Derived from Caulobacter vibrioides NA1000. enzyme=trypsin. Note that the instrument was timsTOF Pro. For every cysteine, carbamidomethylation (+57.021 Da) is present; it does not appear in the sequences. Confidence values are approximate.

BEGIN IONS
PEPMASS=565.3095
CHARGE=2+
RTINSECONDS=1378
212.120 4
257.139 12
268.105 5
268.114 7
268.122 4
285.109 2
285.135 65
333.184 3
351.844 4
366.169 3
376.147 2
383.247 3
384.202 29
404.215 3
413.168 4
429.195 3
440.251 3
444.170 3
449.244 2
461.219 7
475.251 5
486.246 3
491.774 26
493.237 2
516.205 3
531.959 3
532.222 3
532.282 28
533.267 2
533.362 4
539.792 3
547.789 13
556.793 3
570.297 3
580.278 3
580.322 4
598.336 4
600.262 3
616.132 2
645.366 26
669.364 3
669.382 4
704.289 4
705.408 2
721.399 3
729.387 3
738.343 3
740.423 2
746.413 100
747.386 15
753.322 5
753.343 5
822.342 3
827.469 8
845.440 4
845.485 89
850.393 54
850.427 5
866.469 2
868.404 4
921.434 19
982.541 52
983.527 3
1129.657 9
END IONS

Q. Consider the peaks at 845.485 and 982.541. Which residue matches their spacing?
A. Measured gap 137.056 versus residue mass 137.059: a match to histidine (H).

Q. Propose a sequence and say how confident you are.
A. FHVTIAQASR 99%

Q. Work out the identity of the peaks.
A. 333.184 -> y3+ | 532.282 -> y5+ | 645.366 -> y6+ | 746.413 -> y7+ | 845.485 -> y8+ | 982.541 -> y9+ | 491.774 -> y9++ | 285.135 -> b2+ | 384.202 -> b3+ | 598.336 -> b5+ | 669.364 -> b6+ | 729.387 -> y7-NH3+ | 827.469 -> y8-H2O+ | 580.322 -> b5-H2O+ | 257.139 -> a2+ | 556.793 -> precursor-NH3++

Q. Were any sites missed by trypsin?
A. None were missed.

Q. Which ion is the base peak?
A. The ion observed at m/z 746.413 is y7+. It represents the last 7 residues (TIAQASR), charge 1+.